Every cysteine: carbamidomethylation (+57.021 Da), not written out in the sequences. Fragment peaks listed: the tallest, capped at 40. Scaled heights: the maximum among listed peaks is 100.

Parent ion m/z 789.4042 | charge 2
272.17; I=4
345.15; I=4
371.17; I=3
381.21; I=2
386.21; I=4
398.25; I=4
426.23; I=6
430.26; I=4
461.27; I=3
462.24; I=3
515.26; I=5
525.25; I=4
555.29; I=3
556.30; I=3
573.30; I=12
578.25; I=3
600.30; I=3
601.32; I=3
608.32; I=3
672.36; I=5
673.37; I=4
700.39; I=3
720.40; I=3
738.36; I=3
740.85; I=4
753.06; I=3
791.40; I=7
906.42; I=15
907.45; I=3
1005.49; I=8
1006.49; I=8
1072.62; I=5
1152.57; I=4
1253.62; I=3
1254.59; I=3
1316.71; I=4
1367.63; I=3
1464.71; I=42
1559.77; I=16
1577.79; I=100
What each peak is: [(272.17, "y2"), (386.21, "y3"), (515.26, "y4"), (791.40, "y6"), (906.42, "y7"), (1005.49, "y8"), (1152.57, "y9"), (1253.62, "y10"), (1367.63, "y11"), (1464.71, "y12"), (426.23, "b4"), (573.30, "b5"), (672.36, "b6"), (555.29, "b5-H2O"), (1577.79, "prec"), (1006.49, "y8 M+1")]
Plausible peptides:
  LPNTFVDYIENPR - 0.99
Modified residues: none
Bond coverage: 10 of 12
From protein: Type 2A encapsulin shell protein SrpI-like domain-containing protein (SAMN05444388_102184, A0A1M5IPY1)
Position in protein: 74-86
Cleavage: one end was not made by the enzyme
Residues whose order the peaks leave open: Y8-I9, P12-R13

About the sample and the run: Taxonomy: Flavobacterium johnsoniae. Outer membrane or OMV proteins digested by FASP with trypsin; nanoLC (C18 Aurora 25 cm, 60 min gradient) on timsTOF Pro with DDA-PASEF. Sample details: medium: CYE medium. Digestion protease: trypsin. MS instrument: timsTOF Pro.